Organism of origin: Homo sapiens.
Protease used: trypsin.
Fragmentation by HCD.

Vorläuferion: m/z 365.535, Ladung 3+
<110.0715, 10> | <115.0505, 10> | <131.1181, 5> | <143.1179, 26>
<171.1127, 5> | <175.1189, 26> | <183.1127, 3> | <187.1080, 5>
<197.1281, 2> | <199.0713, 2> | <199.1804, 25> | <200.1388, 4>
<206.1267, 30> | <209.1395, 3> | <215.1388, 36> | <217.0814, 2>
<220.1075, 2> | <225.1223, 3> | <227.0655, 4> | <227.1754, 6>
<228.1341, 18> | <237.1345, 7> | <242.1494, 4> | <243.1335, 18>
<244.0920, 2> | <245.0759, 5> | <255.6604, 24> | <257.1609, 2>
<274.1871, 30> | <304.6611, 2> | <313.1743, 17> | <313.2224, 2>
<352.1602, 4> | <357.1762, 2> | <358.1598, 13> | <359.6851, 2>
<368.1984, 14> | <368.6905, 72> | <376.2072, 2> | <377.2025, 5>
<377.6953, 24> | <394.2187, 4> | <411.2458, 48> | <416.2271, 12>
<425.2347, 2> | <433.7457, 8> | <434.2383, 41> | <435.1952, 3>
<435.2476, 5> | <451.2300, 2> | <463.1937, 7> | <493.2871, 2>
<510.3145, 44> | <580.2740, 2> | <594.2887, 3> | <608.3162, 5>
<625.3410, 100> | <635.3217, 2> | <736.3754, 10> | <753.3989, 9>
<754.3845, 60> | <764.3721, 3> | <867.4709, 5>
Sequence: GGLLQ[Deamidated]DVHVR - 0.99
Modifications: deamidation on Q5
Formula: C47H79N15O15
Monoisotopic mass: 1093.5880 Da
Share of listed intensity explained: 87%
Bond coverage: 8 of 9
Protein match: Mitogen-activated protein kinase 15 (MAPK15, Q8TD08)
Neutral mass: 1093.583 Da
Residues the ladder does not order: none
Peaks accounted for: 175.12 y1; 274.19 y2; 411.25 y3; 206.13 y3²⁺; 510.31 y4; 255.66 y4²⁺; 625.34 y5; 313.17 y5²⁺; 754.38 y6; 377.70 y6²⁺; 867.47 y7; 434.24 y7²⁺; 115.05 b2; 228.13 b3; 257.16 y2-NH3; 394.22 y3-NH3; 493.29 y4-NH3; 608.32 y5-NH3; 304.66 y5-NH3²⁺; 736.38 y6-H2O; 368.69 y6-H2O²⁺; 425.23 y7-H2O²⁺; 200.14 a3; 143.12 int. GL-CO; 171.11 int. GL; 199.18 int. LL-CO; 209.14 int. VH-CO; 215.14 int. LQ[Deamidated]-CO; 217.08 int. Q[Deamidated]D-CO; 227.18 int. LL; 237.13 int. VH; 243.13 int. LQ[Deamidated]; 245.08 int. Q[Deamidated]D; 352.16 int. DVH; 358.16 int. LQ[Deamidated]D; 451.23 int. DVHV; 110.07 immonium H